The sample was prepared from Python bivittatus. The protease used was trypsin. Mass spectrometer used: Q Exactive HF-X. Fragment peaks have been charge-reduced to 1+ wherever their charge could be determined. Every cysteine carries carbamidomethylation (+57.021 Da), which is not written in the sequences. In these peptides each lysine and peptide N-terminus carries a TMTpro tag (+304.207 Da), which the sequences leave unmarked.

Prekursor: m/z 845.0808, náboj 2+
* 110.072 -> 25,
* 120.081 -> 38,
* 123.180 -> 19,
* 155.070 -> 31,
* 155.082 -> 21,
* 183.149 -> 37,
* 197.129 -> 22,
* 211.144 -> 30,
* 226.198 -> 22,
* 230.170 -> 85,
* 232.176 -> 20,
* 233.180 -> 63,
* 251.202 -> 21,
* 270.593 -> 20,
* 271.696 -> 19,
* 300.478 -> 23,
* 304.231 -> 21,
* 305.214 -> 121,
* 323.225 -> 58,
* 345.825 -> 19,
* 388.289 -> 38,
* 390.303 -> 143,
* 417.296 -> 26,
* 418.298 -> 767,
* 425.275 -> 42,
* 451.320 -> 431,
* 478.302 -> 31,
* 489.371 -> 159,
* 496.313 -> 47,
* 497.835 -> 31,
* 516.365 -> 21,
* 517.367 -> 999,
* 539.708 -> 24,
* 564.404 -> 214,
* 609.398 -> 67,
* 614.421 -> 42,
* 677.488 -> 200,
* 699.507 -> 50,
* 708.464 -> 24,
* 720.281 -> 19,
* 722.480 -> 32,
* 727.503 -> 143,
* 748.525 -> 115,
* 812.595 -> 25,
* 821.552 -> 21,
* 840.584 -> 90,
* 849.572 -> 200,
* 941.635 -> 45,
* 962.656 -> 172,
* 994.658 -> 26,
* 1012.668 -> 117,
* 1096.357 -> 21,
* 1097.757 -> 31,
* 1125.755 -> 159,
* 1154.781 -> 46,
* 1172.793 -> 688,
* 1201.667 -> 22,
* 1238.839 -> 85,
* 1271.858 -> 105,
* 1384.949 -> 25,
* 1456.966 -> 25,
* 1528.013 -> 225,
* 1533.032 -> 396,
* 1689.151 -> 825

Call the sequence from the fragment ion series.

Precursor at m/z 845.0808 and 2+, hence neutral mass 1688.147 Da.

y ladder, starting at 19.018 for water plus a proton, read from the C-terminus:
y1 451.320: +432.302 = K(+304.21)
y2 564.404: +113.084 = L/I
y3 677.488: +113.084 = L/I
y4 748.525: +71.037 = A
y5 849.572: +101.047 = T
y6 962.656: +113.084 = L/I
y8 1172.793: +210.137 = a gap (could be L/I + P, in either order)
y9 1271.858: +99.065 = V
How far from the last y ion to MH+? 417.30 = L/I with the terminal +304.21

With a proton (1.007) as the starting point, the b ladder from the N-terminus reads:
b1 418.298: +417.291 = L/I with the terminal +304.21
b2 517.367: +99.069 = V
b3 614.421: +97.054 = P
b4 727.503: +113.082 = L/I
b5 840.584: +113.081 = L/I
b6 941.635: +101.051 = T
b7 1012.668: +71.033 = A
b8 1125.755: +113.087 = L/I
b9 1238.839: +113.084 = L/I
Whole peptide (MH+, less water) minus the last b ion: 432.30 = K(+304.21)

LVPILTALIK, calculated mass 1688.146 Da, is the peptide that was matched. The mass differences alone cannot distinguish L from I.

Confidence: 0.99
Interpreted peaks: PI-CO internal (183.149) | VP internal (197.129) | PI internal (211.144) | intact tag (305.214) | a(1) (390.303) | b(1) (418.298) | PILT internal (425.275) | y(1) (451.320) | a(2) (489.371) | PILTA internal (496.313) | b(2) (517.367) | y(2) (564.404) | PILTAL internal (609.398) | b(3) (614.421) | y(3) (677.488) | a(4) (699.507) | b(4) (727.503) | y(4) (748.525) | a(5) (812.595) | b(5) (840.584) | y(5) (849.572) | b(6) (941.635) | y(6) (962.656) | b(7)-H2O (994.658) | b(7) (1012.668) | a(8) (1097.757) | b(8) (1125.755) | y(8)-H2O (1154.781) | y(8) (1172.793) | b(9) (1238.839) | y(9) (1271.858) | p (1689.151)